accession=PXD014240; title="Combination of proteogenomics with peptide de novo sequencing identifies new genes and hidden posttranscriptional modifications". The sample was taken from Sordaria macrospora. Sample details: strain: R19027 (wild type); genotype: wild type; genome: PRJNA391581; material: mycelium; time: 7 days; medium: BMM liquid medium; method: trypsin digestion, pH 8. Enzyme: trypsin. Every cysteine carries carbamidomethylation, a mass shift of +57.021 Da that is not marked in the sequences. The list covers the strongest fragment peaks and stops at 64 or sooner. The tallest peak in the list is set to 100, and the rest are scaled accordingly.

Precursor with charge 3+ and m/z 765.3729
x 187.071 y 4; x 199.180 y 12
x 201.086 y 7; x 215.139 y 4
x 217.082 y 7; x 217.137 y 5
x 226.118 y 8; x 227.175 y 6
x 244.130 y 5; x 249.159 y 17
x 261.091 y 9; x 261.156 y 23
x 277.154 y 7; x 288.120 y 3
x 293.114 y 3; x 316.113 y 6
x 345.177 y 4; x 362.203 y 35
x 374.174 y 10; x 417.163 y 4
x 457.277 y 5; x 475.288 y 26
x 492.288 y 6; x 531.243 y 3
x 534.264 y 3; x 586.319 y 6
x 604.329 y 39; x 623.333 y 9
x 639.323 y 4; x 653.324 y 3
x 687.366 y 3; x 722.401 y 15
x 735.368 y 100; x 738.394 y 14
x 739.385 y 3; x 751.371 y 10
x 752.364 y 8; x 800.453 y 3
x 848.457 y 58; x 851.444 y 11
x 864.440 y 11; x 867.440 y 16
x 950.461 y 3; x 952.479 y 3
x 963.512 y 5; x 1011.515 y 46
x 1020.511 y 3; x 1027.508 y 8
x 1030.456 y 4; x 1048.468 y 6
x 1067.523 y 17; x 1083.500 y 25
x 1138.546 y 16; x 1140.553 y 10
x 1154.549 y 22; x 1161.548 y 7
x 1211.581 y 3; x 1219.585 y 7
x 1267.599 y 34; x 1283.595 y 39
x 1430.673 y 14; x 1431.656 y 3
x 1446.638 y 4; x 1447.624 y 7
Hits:
1. ILQHM(ox)VETDAEYIMELTNK 98%
Formula: C99H160N24O34S2; Calculated mass: 2293.0970 Da; Mass error: -0.1 ppm; Protein: UTP--glucose-1-phosphate uridylyltransferase (SMACR_04810, A0A8S8ZWD4); Protein's organism: Sordaria macrospora; Neutral mass: 2293.097 Da; Order not fixed by the main ion series: Q3-H4, T8-D9, N18-K19
Explained peaks: 187.071 int. DA; 199.180 a_2; 201.086 int. AE; 215.139 int. LT; 217.082 int. TD; 227.175 b_2; 244.130 y_2-NH3; 249.159 int. YI-CO; 261.091 int. ME; 261.156 y_2; 277.154 int. YI; 288.120 int. TDA; 293.114 int. EY; 316.113 int. DAE; 345.177 y_3-NH3; 362.203 y_3; 374.174 int. IME; 417.163 int. ETDA; 457.277 y_4-H2O; 475.288 y_4; 492.288 b_4; 586.319 y_5-H2O; 604.329 y_5; 639.323 b_5; 735.368 y_6; 738.394 b_6; 848.457 y_7; 867.440 b_7; 950.461 b_8-H2O; 1011.515 y_8; 1083.500 b_9; 1140.553 y_9; 1154.549 b_10; 1211.581 y_10; 1219.585 b_11-CH4SO; 1283.595 b_11; 1446.638 b_12